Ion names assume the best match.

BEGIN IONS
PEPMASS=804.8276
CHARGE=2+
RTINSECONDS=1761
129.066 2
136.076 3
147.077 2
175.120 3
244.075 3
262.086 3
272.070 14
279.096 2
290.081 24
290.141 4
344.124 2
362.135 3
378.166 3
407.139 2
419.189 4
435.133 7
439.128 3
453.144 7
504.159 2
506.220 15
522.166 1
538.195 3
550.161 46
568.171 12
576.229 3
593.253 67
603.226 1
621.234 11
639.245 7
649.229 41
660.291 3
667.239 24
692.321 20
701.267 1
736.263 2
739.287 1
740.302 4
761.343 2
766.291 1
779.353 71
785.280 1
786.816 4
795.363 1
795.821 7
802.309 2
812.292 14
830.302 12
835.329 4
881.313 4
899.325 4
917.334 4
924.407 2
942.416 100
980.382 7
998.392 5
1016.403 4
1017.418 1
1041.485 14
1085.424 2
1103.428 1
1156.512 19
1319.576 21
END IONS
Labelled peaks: [(175.120, "y1"), (419.189, "y3"), (506.220, "y4"), (593.253, "y5"), (692.321, "y6"), (779.353, "y7"), (942.416, "y8"), (1041.485, "y9"), (1156.512, "y10"), (1319.576, "y11"), (660.291, "y11^2"), (740.302, "y12^2"), (290.081, "b2"), (453.144, "b3"), (568.171, "b4"), (667.239, "b5"), (830.302, "b6"), (917.334, "b7"), (1016.403, "b8"), (1103.428, "b9"), (576.229, "y5-NH3"), (761.343, "y7-H2O"), (924.407, "y8-H2O"), (272.070, "b2-H2O"), (435.133, "b3-H2O"), (550.161, "b4-H2O"), (649.229, "b5-H2O"), (812.292, "b6-H2O"), (899.325, "b7-H2O"), (998.392, "b8-H2O"), (1085.424, "b9-H2O"), (262.086, "a2"), (639.245, "a5"), (802.309, "a6"), (795.821, "parent-H2O^2"), (279.096, "internal-YD"), (378.166, "internal-YDV"), (439.128, "internal-C(cam)YD"), (538.195, "internal-C(cam)YDV"), (136.076, "immonium Y")]
Proposed peptide: EC(cam)YDVYSVSSEDR
Estimated probability: 99%
Modified residues: carbamidomethylation on C2
Formula: C66H97N17O28S
Backbone bonds with an ion: 11 of 12
Neutral mass: 1607.641 Da
Order not shown by the fragments: E11-D12

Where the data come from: Recorded for this sample: run type: standard. The fragments were produced by HCD. Source: synthetic peptides.